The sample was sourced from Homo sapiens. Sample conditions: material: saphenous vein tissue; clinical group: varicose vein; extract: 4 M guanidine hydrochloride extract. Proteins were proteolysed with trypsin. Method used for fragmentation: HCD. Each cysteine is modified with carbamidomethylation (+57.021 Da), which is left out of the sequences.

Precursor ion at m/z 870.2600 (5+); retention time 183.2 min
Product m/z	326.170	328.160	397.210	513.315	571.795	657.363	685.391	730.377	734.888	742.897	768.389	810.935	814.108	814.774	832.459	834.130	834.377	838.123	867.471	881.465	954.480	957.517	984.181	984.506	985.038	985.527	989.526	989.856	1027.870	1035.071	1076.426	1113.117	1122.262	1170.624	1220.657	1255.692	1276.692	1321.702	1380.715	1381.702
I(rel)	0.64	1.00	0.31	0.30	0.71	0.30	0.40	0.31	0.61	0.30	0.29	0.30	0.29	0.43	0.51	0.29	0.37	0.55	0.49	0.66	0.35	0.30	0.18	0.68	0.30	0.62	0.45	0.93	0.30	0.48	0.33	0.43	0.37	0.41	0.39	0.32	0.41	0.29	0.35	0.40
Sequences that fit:
* NNVVSVNKEPVAEPDIMATNGVVHVITNVLQPPAN(deam)RPQER: 30%
* NNVVSVNKEPVAEPDIMATNGVVHVITN(deam)VLQPPANRPQER: 25%
* NNVVSVNKEPVAEPDIMATNGVVHVITNVLQ(deam)PPANRPQER: 20%
* NNVVSVNKEPVAEPDIMATNGVVHVITNVLQPPANRPQ(deam)ER: 15%
From protein: Transforming growth factor-beta-induced protein ig-h3 (TGFBI, Q15582)
Location: 603-642
Observed mass: 4346.264 Da
Peak identities, taking the likeliest candidate:
810.935 y14^2+
867.471 y15^2+
985.527 y17^2+
657.363 y17^3+
1035.071 y18^2+
1113.117 y20^2+
1220.657 y22^2+
814.108 y22^3+
1321.702 y24^2+
881.465 y24^3+
957.517 y26^3+
989.856 y27^3+
328.160 b3
984.506 b9
1380.715 b13
954.480 b18^2+
730.377 b14-H2O^2+
326.170 int EPV
397.210 int EPVA